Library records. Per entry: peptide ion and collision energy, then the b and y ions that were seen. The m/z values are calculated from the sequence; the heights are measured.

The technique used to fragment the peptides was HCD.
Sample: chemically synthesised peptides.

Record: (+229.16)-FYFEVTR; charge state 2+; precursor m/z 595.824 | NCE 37
BEGIN PEAKS
m/z: 175.1190 | intensity: 600 | label: y1
m/z: 276.1666 | intensity: 60 | label: y2
m/z: 375.2350 | intensity: 250 | label: y3
m/z: 377.2386 | intensity: 260 | label: b1
m/z: 504.2776 | intensity: 50 | label: y4
m/z: 540.3019 | intensity: 380 | label: b2
m/z: 651.3461 | intensity: 110 | label: y5
m/z: 687.3704 | intensity: 390 | label: b3
m/z: 814.4094 | intensity: 310 | label: y6
m/z: 816.4130 | intensity: 1000 | label: b4
m/z: 915.4814 | intensity: 250 | label: b5
END PEAKS

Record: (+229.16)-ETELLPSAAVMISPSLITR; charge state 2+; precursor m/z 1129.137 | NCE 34
BEGIN PEAKS
m/z: 175.1190 | intensity: 90 | label: y1
m/z: 359.2128 | intensity: 210 | label: b1
m/z: 389.2507 | intensity: 20 | label: y3
m/z: 460.2605 | intensity: 130 | label: b2
m/z: 589.3031 | intensity: 510 | label: b3
m/z: 686.4196 | intensity: 80 | label: y6
m/z: 702.3871 | intensity: 910 | label: b4
m/z: 773.4516 | intensity: 120 | label: y7
m/z: 815.4712 | intensity: 1000 | label: b5
m/z: 886.5356 | intensity: 50 | label: y8
m/z: 912.5240 | intensity: 20 | label: b6
m/z: 999.5560 | intensity: 40 | label: b7
m/z: 1017.5761 | intensity: 90 | label: y9
m/z: 1070.5931 | intensity: 40 | label: b8
m/z: 1116.6445 | intensity: 60 | label: y10
m/z: 1141.6302 | intensity: 50 | label: b9
m/z: 1187.6816 | intensity: 70 | label: y11
m/z: 1240.6986 | intensity: 40 | label: b10
m/z: 1258.7188 | intensity: 40 | label: y12
m/z: 1345.7509 | intensity: 50 | label: y13
m/z: 1371.7391 | intensity: 30 | label: b11
m/z: 1442.8036 | intensity: 700 | label: y14
m/z: 1484.8232 | intensity: 20 | label: b12
m/z: 1555.8876 | intensity: 120 | label: y15
m/z: 1668.9717 | intensity: 40 | label: y16
m/z: 1899.0620 | intensity: 30 | label: y18
END PEAKS

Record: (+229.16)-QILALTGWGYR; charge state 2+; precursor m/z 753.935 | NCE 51
BEGIN PEAKS
m/z: 175.1190 | intensity: 320 | label: y1
m/z: 358.2288 | intensity: 1000 | label: b1
m/z: 395.2037 | intensity: 50 | label: y3
m/z: 471.3128 | intensity: 470 | label: b2
m/z: 581.2831 | intensity: 20 | label: y4
m/z: 584.3969 | intensity: 380 | label: b3
m/z: 638.3045 | intensity: 30 | label: y5
m/z: 655.4340 | intensity: 250 | label: b4
m/z: 739.3522 | intensity: 20 | label: y6
m/z: 768.5181 | intensity: 40 | label: b5
m/z: 923.4734 | intensity: 20 | label: y8
m/z: 1036.5575 | intensity: 10 | label: y9
END PEAKS

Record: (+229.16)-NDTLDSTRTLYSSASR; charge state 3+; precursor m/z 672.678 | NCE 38
BEGIN PEAKS
m/z: 175.1190 | intensity: 510 | label: y1
m/z: 262.1510 | intensity: 30 | label: y2
m/z: 333.1881 | intensity: 20 | label: y3
m/z: 344.2131 | intensity: 100 | label: b1
m/z: 420.2201 | intensity: 70 | label: y4
m/z: 459.2401 | intensity: 300 | label: b2
m/z: 507.2521 | intensity: 180 | label: y5
m/z: 520.7778 | intensity: 40 | label: y9++
m/z: 560.2878 | intensity: 170 | label: b3
m/z: 566.7935 | intensity: 100 | label: b8++
m/z: 571.3016 | intensity: 40 | label: y10++
m/z: 614.8177 | intensity: 1000 | label: y11++
m/z: 617.3173 | intensity: 30 | label: b9++
m/z: 670.3155 | intensity: 280 | label: y6
m/z: 673.8593 | intensity: 280 | label: b10++
m/z: 755.3910 | intensity: 70 | label: b11++
m/z: 779.3970 | intensity: 270 | label: y14++
m/z: 783.3995 | intensity: 130 | label: y7
m/z: 788.3987 | intensity: 510 | label: b5
m/z: 798.9070 | intensity: 90 | label: b12++
m/z: 836.9105 | intensity: 80 | label: y15++
m/z: 842.4230 | intensity: 140 | label: b13++
m/z: 875.4308 | intensity: 70 | label: b6
m/z: 877.9415 | intensity: 50 | label: b14++
m/z: 884.4472 | intensity: 190 | label: y8
m/z: 921.4576 | intensity: 110 | label: b15++
END PEAKS

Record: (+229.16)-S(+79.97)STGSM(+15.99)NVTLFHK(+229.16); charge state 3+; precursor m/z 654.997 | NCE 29
BEGIN PEAKS
m/z: 257.1710 | intensity: 510 | label: y2++
m/z: 330.7052 | intensity: 380 | label: y3++
m/z: 376.2757 | intensity: 790 | label: y1
m/z: 387.2472 | intensity: 180 | label: y4++
m/z: 397.1686 | intensity: 80 | label: b1
m/z: 437.7710 | intensity: 280 | label: y5++
m/z: 487.3052 | intensity: 50 | label: y6++
m/z: 513.3347 | intensity: 1000 | label: y2
m/z: 544.3267 | intensity: 50 | label: y7++
m/z: 585.2483 | intensity: 30 | label: b3
m/z: 617.8444 | intensity: 40 | label: y8++
m/z: 660.4031 | intensity: 800 | label: y3
m/z: 729.3018 | intensity: 50 | label: b5
m/z: 773.4871 | intensity: 300 | label: y4
m/z: 794.3574 | intensity: 20 | label: b12++
m/z: 874.5348 | intensity: 410 | label: y5
m/z: 876.3372 | intensity: 70 | label: b6
m/z: 990.3801 | intensity: 120 | label: b7
m/z: 1089.4485 | intensity: 50 | label: b8
END PEAKS

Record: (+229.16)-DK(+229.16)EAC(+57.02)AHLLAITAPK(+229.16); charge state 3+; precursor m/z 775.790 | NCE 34
BEGIN PEAKS
m/z: 345.1971 | intensity: 70 | label: b1
m/z: 376.2757 | intensity: 230 | label: y1
m/z: 416.2525 | intensity: 60 | label: b3++
m/z: 451.7710 | intensity: 40 | label: b4++
m/z: 473.3285 | intensity: 980 | label: y2
m/z: 531.7863 | intensity: 340 | label: b5++
m/z: 544.3656 | intensity: 200 | label: y3
m/z: 567.3049 | intensity: 460 | label: b6++
m/z: 635.8344 | intensity: 1000 | label: b7++
m/z: 645.4133 | intensity: 270 | label: y4
m/z: 692.3764 | intensity: 300 | label: b8++
m/z: 702.4550 | intensity: 20 | label: b2
m/z: 748.9184 | intensity: 170 | label: b9++
m/z: 758.4974 | intensity: 120 | label: y5
m/z: 784.4370 | intensity: 110 | label: b10++
m/z: 829.5345 | intensity: 140 | label: y6
m/z: 831.4976 | intensity: 60 | label: b3
m/z: 840.9790 | intensity: 10 | label: b11++
m/z: 902.5347 | intensity: 50 | label: b4
m/z: 942.6185 | intensity: 90 | label: y7
m/z: 1055.7026 | intensity: 20 | label: y8
m/z: 1062.5654 | intensity: 110 | label: b5
m/z: 1133.6025 | intensity: 210 | label: b6
m/z: 1270.6614 | intensity: 30 | label: b7
m/z: 1383.7455 | intensity: 10 | label: b8
END PEAKS

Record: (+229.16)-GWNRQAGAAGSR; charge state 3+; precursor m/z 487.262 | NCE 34
BEGIN PEAKS
m/z: 175.1190 | intensity: 935 | label: y1
m/z: 287.1917 | intensity: 98 | label: b1
m/z: 319.1725 | intensity: 180 | label: y3
m/z: 372.2112 | intensity: 951 | label: b4++
m/z: 390.2096 | intensity: 361 | label: y4
m/z: 436.2404 | intensity: 115 | label: b5++
m/z: 437.2361 | intensity: 82 | label: y9++
m/z: 461.2467 | intensity: 229 | label: y5
m/z: 471.7590 | intensity: 295 | label: b6++
m/z: 473.2710 | intensity: 344 | label: b2
m/z: 500.2697 | intensity: 164 | label: b7++
m/z: 518.2681 | intensity: 935 | label: y6
m/z: 535.7883 | intensity: 459 | label: b8++
m/z: 571.3068 | intensity: 524 | label: b9++
m/z: 587.3139 | intensity: 344 | label: b3
m/z: 589.3052 | intensity: 688 | label: y7
m/z: 599.8176 | intensity: 754 | label: b10++
m/z: 643.3336 | intensity: 1000 | label: b11++
m/z: 717.3638 | intensity: 558 | label: y8
END PEAKS

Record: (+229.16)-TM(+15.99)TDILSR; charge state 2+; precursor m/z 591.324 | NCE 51
BEGIN PEAKS
m/z: 175.1190 | intensity: 1000 | label: y1
m/z: 262.1510 | intensity: 205 | label: y2
m/z: 331.2179 | intensity: 301 | label: b1
m/z: 375.2350 | intensity: 123 | label: y3
m/z: 478.2533 | intensity: 27 | label: b2
m/z: 488.3191 | intensity: 822 | label: y4
m/z: 579.3010 | intensity: 14 | label: b3
m/z: 603.3461 | intensity: 370 | label: y5
m/z: 694.3279 | intensity: 96 | label: b4
m/z: 704.3937 | intensity: 55 | label: y6
END PEAKS

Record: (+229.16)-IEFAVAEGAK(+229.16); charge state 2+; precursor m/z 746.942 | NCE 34
BEGIN PEAKS
m/z: 343.2543 | intensity: 740 | label: b1
m/z: 376.2757 | intensity: 470 | label: y1
m/z: 447.3128 | intensity: 180 | label: y2
m/z: 472.2969 | intensity: 920 | label: b2
m/z: 504.3343 | intensity: 900 | label: y3
m/z: 619.3653 | intensity: 550 | label: b3
m/z: 633.3769 | intensity: 470 | label: y4
m/z: 690.4024 | intensity: 860 | label: b4
m/z: 704.4140 | intensity: 1000 | label: y5
m/z: 789.4708 | intensity: 740 | label: b5
m/z: 803.4824 | intensity: 530 | label: y6
m/z: 860.5079 | intensity: 370 | label: b6
m/z: 874.5195 | intensity: 450 | label: y7
m/z: 989.5505 | intensity: 380 | label: b7
m/z: 1021.5880 | intensity: 470 | label: y8
m/z: 1046.5720 | intensity: 140 | label: b8
m/z: 1117.6091 | intensity: 190 | label: b9
m/z: 1150.6306 | intensity: 500 | label: y9
END PEAKS

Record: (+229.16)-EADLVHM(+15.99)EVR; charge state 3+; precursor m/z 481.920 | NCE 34
BEGIN PEAKS
m/z: 175.1190 | intensity: 120 | label: y1
m/z: 274.1874 | intensity: 300 | label: y2
m/z: 344.1658 | intensity: 210 | label: y5++
m/z: 359.2128 | intensity: 40 | label: b1
m/z: 393.7000 | intensity: 20 | label: y6++
m/z: 403.2299 | intensity: 110 | label: y3
m/z: 430.2499 | intensity: 60 | label: b2
m/z: 447.7478 | intensity: 110 | label: b6++
m/z: 450.2420 | intensity: 20 | label: y7++
m/z: 521.2654 | intensity: 20 | label: b7++
m/z: 545.2769 | intensity: 1000 | label: b3
m/z: 550.2654 | intensity: 120 | label: y4
m/z: 585.7867 | intensity: 20 | label: b8++
m/z: 658.3609 | intensity: 710 | label: b4
m/z: 687.3243 | intensity: 150 | label: y5
m/z: 757.4293 | intensity: 420 | label: b5
m/z: 786.3927 | intensity: 20 | label: y6
END PEAKS

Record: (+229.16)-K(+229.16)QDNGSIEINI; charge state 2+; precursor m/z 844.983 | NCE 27
BEGIN PEAKS
m/z: 246.1448 | intensity: 90 | label: y2
m/z: 359.2289 | intensity: 30 | label: y3
m/z: 488.2715 | intensity: 20 | label: y4
m/z: 544.8087 | intensity: 80 | label: b6++
m/z: 601.3555 | intensity: 170 | label: y5
m/z: 665.8720 | intensity: 1000 | label: b8++
m/z: 715.4867 | intensity: 10 | label: b2
m/z: 722.4140 | intensity: 920 | label: b9++
m/z: 779.4355 | intensity: 730 | label: b10++
m/z: 830.5136 | intensity: 120 | label: b3
m/z: 859.4520 | intensity: 20 | label: y8
m/z: 944.5566 | intensity: 10 | label: b4
m/z: 1088.6100 | intensity: 20 | label: b6
m/z: 1201.6941 | intensity: 50 | label: b7
m/z: 1330.7367 | intensity: 60 | label: b8
m/z: 1443.8208 | intensity: 30 | label: b9
END PEAKS

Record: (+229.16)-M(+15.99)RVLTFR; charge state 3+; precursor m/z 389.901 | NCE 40
BEGIN PEAKS
m/z: 175.1190 | intensity: 1000 | label: y1
m/z: 267.1570 | intensity: 40 | label: b2++
m/z: 322.1874 | intensity: 410 | label: y2
m/z: 377.2056 | intensity: 40 | label: b1
m/z: 396.2480 | intensity: 290 | label: y6++
m/z: 423.2350 | intensity: 870 | label: y3
m/z: 423.7571 | intensity: 340 | label: b5++
m/z: 536.3191 | intensity: 730 | label: y4
m/z: 635.3875 | intensity: 410 | label: y5
m/z: 745.4592 | intensity: 40 | label: b4
END PEAKS